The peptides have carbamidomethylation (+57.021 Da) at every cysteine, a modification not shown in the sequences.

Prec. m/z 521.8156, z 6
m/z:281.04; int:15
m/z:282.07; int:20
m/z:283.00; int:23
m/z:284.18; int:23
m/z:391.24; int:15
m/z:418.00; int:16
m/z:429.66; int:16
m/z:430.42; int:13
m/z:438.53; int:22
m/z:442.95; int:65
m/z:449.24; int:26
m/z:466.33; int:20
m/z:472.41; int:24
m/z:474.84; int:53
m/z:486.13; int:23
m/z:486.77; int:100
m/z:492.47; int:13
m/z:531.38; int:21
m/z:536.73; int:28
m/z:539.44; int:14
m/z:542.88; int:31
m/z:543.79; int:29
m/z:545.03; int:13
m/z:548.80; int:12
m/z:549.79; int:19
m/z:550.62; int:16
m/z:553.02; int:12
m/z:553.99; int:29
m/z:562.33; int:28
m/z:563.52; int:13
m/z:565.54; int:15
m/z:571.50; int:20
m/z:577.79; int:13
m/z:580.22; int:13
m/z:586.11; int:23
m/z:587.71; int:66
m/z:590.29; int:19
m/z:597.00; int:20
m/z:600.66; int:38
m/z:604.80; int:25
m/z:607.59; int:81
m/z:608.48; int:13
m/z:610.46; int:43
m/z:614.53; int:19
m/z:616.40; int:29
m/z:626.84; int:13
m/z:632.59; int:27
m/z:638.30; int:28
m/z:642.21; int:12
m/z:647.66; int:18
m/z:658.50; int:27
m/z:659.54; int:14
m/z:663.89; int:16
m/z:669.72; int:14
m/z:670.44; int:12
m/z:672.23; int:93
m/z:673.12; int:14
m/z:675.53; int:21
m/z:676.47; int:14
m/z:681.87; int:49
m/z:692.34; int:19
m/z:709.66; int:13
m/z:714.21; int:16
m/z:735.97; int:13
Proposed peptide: DRIVRAFLIEEQKIVKQKLKQLSSQK (90%)
Elemental formula: C140H245N41O39; Theoretical neutral mass: 3124.8448 Da; Precursor error: +1.6 ppm; Matched intensity: 24%; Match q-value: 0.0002; Source protein: Large ribosomal subunit protein eL34A (rpl3401, O42846); Position in protein: 87-112; Taxon: Schizosaccharomyces pombe; Order taken from the database: D1-L8, Q12-Q21, S23-K26
Assigned peaks: y4 = 449.24, y5 = 562.33, b8^2 = 486.77, b9^2 = 542.88, b10^2 = 607.59, b11^2 = 672.23, b4-H2O or y8^2 = 466.33, y5+i = 563.52

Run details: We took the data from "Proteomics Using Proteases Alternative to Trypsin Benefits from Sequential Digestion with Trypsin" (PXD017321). Derived from Schizosaccharomyces pombe OY26. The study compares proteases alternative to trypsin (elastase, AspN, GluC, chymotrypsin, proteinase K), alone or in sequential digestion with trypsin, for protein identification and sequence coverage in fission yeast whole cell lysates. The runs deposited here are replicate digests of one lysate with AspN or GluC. Sample conditions: strain: oy26; material: whole cell lysate; extract: in-gel digest with AspN. For digestion, Asp-N was used. Instrument and fragmentation method: LTQ Orbitrap Elite, CID. Fragment tolerance: 0.5 m/z.